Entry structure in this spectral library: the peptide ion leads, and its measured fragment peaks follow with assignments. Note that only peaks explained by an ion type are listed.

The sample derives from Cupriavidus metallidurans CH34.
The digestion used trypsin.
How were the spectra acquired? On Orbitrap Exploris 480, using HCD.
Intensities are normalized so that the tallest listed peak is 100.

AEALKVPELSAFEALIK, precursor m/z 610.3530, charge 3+
157.134 10 [internal AL-CO]; 159.076 11 [internal SA]; 169.134 4 [internal VP-CO]
173.092 100 [a2]; 173.129 6 [internal LS-CO]; 183.114 5 [internal LS-H2O]
185.128 9 [internal AL]; 191.118 11 [internal AF-CO]; 197.127 5 [internal VP]
199.107 9 [internal PE-CO]; 201.087 95 [b2]; 201.123 8 [internal LS]
219.113 5 [internal AF]; 227.102 25 [internal PE]; 242.187 17 [y2-H2O]
249.124 6 [internal FE-CO]; 260.197 23 [y2]; 272.124 37 [b3]
277.119 12 [internal FE]; 306.146 5 [internal SAF]; 313.224 7 [internal ALK]
314.171 12 [internal EAL]; 340.185 17 [internal PEL]; 348.154 34 [internal AFE]
357.214 11 [a4]; 360.717 5 [y6²⁺]; 373.282 10 [y3]
385.209 20 [b4]; 412.291 38 [internal ALKV]; 419.190 10 [internal AFEA]
444.317 23 [y4]; 461.242 14 [internal FEAL]; 513.305 7 [b5]
555.342 5 [y5-H2O]; 573.359 21 [y5]; 594.359 6 [b6-H2O]
600.342 4 [y11-H2O²⁺]; 612.373 44 [b6]; 650.361 4 [y12-NH3²⁺]
720.428 54 [y6]; 791.468 33 [y7]; 838.464 35 [b8]
878.497 43 [y8]; 951.554 8 [b9]; 991.586 11 [y9]
1020.560 6 [b10-H2O]; 1199.670 6 [y11-H2O]; 1217.676 42 [y11]
ID confidence: near certain

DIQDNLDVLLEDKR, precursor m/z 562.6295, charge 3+
158.092 2 [y1-NH3]; 175.119 19 [y1]; 187.108 4 [internal DV-CO]
199.180 6 [internal LL-CO]; 200.139 4 [internal NL-CO]; 201.123 100 [a2]
215.103 3 [internal DV]; 216.099 3 [internal QD-CO]; 227.176 3 [internal LL]
228.135 3 [internal NL]; 229.118 9 [b2]; 230.077 9 [internal DN]
242.150 2 [internal IQ]; 243.136 2 [internal LE]; 244.092 8 [internal QD]
303.214 31 [y2]; 328.184 2 [internal LDV]; 330.688 2 [y5²⁺]
343.162 4 [internal DNL]; 357.176 2 [b3]; 387.224 2 [y6²⁺]
418.243 5 [y3]; 436.762 2 [y7²⁺]; 454.195 4 [b4-H2O]
494.278 2 [y8²⁺]; 547.282 10 [y4]; 550.822 2 [y9²⁺]
568.238 4 [b5-H2O]; 569.218 6 [b5-NH3]; 599.318 2 [y10-NH3²⁺]
643.338 2 [y5-NH3]; 660.367 20 [y5]; 665.356 4 [y11²⁺]
720.376 2 [y12-H2O²⁺]; 720.871 5 [y12-NH3²⁺]; 729.372 2 [y12²⁺]
756.421 3 [y6-NH3]; 773.457 22 [y6]; 872.520 13 [y7]
970.536 2 [y8-NH3]; 987.547 16 [y8]; 1100.634 5 [y9]
1214.672 3 [y10]
ID confidence: near certain

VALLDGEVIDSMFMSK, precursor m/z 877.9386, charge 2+
157.133 12 [internal AL-CO]; 171.113 100 [b2]; 185.128 15 [internal AL]
185.163 5 [internal VI-CO]; 187.071 7 [internal GE]; 199.181 23 [internal LL-CO]
201.123 9 [internal LD-CO]; 213.160 4 [internal VI]; 216.135 4 [y2-H2O]
227.175 12 [internal LL]; 229.118 11 [internal LD]; 234.145 24 [y2]
279.116 3 [internal MF]; 284.197 69 [b3]; 286.140 17 [internal LDG]
298.212 4 [internal ALL]; 302.098 13 [internal DGE]; 316.096 4 [internal DSM-H2O]
316.151 3 [internal IDS]; 334.107 4 [internal DSM]; 342.203 15 [internal LLD]
365.186 19 [y3]; 369.286 6 [a4]; 397.281 3 [b4]
399.224 8 [internal LLDG]; 401.165 15 [internal DGEV]; 413.240 6 [internal ALLD]
481.173 7 [internal DSMF]; 643.293 12 [y5]; 698.372 4 [b7]
730.327 27 [y6]; 845.352 29 [y7]; 958.437 32 [y8]
1057.506 21 [y9]; 1186.545 6 [y10]; 1243.569 26 [y11]
1340.597 3 [y12-H2O]; 1358.600 35 [y12]; 1471.677 14 [y13]
ID confidence: near certain